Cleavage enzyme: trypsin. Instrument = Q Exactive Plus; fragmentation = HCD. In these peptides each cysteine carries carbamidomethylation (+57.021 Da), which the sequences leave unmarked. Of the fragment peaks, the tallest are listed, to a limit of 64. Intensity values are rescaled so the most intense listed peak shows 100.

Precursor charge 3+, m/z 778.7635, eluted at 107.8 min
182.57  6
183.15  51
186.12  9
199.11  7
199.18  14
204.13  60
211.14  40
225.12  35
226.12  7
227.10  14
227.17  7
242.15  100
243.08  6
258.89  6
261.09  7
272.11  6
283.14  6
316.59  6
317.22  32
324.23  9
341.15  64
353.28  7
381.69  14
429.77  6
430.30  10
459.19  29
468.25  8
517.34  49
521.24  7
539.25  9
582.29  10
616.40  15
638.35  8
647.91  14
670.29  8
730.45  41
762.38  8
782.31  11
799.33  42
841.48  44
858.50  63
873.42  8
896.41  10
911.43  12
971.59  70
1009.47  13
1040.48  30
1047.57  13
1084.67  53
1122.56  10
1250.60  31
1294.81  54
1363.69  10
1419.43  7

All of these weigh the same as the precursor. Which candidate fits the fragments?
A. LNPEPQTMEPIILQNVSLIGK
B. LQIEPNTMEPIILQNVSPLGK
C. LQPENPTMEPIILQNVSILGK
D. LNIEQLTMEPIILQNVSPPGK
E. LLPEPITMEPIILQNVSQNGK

C, that is, LQPENPTMEPIILQNVSILGK.

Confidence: 99%
Ions assigned:
204.13: y2
317.22: y3
430.30: y4
517.34: y5
616.40: y6
730.45: y7
858.50: y8
971.59: y9
1084.67: y10
1294.81: y12
647.91: y12++
242.15: b2
468.25: b4
582.29: b5
911.43: b8
1040.48: b9
1250.60: b11
1363.69: b12
186.12: y2-H2O
841.48: y8-NH3
225.12: b2-NH3
762.38: b7-H2O
183.15: internal-PI-CO
199.11: internal-PT
199.18: internal-II-CO
211.14: internal-PI
226.12: internal-QP
227.10: internal-PE
227.17: internal-II
261.09: internal-ME
324.23: internal-PII
341.15: internal-PEN
459.19: internal-PTME
539.25: internal-PENPT
670.29: internal-PENPTM